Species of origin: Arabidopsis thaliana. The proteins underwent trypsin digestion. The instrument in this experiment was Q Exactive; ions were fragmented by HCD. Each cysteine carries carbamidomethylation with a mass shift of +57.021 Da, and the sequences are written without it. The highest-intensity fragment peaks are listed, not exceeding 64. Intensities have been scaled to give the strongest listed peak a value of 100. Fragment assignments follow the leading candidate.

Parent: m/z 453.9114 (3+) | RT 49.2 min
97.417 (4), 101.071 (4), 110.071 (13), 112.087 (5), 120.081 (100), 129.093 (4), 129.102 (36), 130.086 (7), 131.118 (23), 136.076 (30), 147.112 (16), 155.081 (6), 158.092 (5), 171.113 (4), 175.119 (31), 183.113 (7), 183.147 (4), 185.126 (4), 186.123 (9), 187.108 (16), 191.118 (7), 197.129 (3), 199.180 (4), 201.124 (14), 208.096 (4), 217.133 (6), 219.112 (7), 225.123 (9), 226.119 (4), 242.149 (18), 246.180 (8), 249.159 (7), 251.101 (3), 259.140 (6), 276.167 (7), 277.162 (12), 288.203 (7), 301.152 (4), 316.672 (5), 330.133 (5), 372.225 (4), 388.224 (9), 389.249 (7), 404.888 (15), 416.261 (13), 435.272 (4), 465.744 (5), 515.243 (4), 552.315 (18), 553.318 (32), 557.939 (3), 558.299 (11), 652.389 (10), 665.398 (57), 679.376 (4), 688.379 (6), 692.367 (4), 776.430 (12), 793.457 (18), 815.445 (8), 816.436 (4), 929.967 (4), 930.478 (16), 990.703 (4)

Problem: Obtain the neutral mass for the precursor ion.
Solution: 1358.712 Da, found by subtracting 1.00728 from the m/z and multiplying the difference by 3.

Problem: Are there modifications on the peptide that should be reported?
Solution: No modifications to list.

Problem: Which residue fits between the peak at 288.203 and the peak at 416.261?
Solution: A residue mass of 128.059, that of glutamine (Q), matches the observed gap of 128.058.

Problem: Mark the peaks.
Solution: 175.119 = y1 | 288.203 = y2 | 416.261 = y3 | 553.318 = y4 | 277.162 = y4^2 | 652.389 = y5 | 815.445 = y6 | 930.478 = y7 | 465.744 = y7^2 | 558.299 = y9^2 | 404.888 = y10^3 | 158.092 = y1-NH3 | 217.133 = a2 | 155.081 = internal PG | 186.123 = internal GK | 242.149 = internal QL | 301.152 = internal GKD | 101.071 = imm. Q | 110.071 = imm. H | 112.087 = imm. R-NH3 | 120.081 = imm. F | 136.076 = imm. Y

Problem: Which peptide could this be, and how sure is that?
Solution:
  FPGKDYVHQLR, very strong